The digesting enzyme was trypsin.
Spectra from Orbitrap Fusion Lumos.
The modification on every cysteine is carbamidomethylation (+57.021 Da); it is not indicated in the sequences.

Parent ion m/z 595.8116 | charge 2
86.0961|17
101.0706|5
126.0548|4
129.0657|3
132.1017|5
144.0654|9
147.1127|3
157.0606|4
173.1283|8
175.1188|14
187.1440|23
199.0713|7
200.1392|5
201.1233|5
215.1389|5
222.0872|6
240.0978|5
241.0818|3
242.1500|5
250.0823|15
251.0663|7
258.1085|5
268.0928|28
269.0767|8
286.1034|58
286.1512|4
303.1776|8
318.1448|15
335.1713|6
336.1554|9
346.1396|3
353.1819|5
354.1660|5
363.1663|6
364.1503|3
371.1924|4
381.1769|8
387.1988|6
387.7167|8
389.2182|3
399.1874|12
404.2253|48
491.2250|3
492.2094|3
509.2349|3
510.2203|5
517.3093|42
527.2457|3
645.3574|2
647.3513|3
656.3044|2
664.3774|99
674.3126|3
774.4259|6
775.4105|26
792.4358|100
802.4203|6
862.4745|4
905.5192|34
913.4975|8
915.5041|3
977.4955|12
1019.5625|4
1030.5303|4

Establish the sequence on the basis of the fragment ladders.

In neutral form, the 2+ precursor at m/z 595.8116 has a mass of 1189.609 Da.

Starting from water plus a proton (19.018), the y series reads from the C-terminus:
y1 175.1188: +156.1010 = R
y2 303.1776: +128.0588 = Q
y3 404.2253: +101.0477 = T
y4 517.3093: +113.0840 = L/I
y5 664.3774: +147.0681 = F
y6 792.4358: +128.0584 = Q
y7 905.5192: +113.0834 = L/I
y8 1019.5625: +114.0433 = N
Beyond the last y ion, up to the whole peptide (MH+): 171.05 = possibly G + N (order not shown)

b series from the N-terminal end, starting value H+ (1.007):
b? 286.1034: +285.0961 = a stretch of undetermined residues
b? 399.1874: +113.0840 = L/I
b? 527.2457: +128.0583 = Q
b? 674.3126: +147.0669 = F

Partial sequence: <171.05>NLQFLTQR. L = Leu or Ile.

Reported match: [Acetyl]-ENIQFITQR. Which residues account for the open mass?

Gap 171.05 -> [Acetyl]-E (171.053)
The whole peptide comes to 1189.609 Da, against 1189.609 measured.

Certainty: 85%
Fragment ions: 86.0961 -> imm(L/I), 101.0706 -> imm(Q), 144.0654 -> a1, 175.1188 -> y1, 187.1440 -> int IT-28, 215.1389 -> int IT, 242.1500 -> int IQ, 258.1085 -> a2, 268.0928 -> b2-18, 269.0767 -> b2-17, 286.1034 -> b2, 286.1512 -> y2-17, 303.1776 -> y2, 371.1924 -> a3, 381.1769 -> b3-18, 387.1988 -> y3-17, 387.7167 -> y6-18^2, 389.2182 -> int IQF, 399.1874 -> b3, 404.2253 -> y3, 509.2349 -> b4-18, 510.2203 -> b4-17, 517.3093 -> y4, 527.2457 -> b4, 647.3513 -> y5-17, 656.3044 -> b5-18, 664.3774 -> y5, 674.3126 -> b5, 774.4259 -> y6-18, 775.4105 -> y6-17, 792.4358 -> y6, 905.5192 -> y7, 1019.5625 -> y8